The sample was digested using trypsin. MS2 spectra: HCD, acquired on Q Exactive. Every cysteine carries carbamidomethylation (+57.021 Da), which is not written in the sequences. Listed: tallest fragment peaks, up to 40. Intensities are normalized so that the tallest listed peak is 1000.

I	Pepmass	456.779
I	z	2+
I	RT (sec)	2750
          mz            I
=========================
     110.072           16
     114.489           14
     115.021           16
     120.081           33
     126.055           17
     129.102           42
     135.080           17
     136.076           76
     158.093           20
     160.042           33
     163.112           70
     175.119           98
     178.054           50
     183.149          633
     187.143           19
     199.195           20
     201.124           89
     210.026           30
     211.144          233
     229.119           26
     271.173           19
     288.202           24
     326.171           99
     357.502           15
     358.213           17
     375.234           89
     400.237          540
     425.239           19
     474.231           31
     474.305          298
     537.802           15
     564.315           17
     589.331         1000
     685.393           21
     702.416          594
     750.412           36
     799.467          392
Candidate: IPIDVSLR
Assignment confidence: 99%
Modifications: none; Calculated mass: 911.5440 Da; Intensity explained: 88%; Cleavages seen: 7 of 7; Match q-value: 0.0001; Residues the ladder does not order: none
Fragment assignments:
- 158.093: y1-NH3
- 175.119: y1
- 183.149: a2
- 201.124: int SL
- 211.144: b2
- 229.119: int ID
- 271.173: y2-NH3
- 288.202: y2
- 326.171: int PID
- 358.213: y3-NH3
- 375.234: y3
- 400.237: y7++
- 425.239: int PIDV
- 474.305: y4
- 589.331: y5
- 685.393: y6-NH3
- 702.416: y6
- 799.467: y7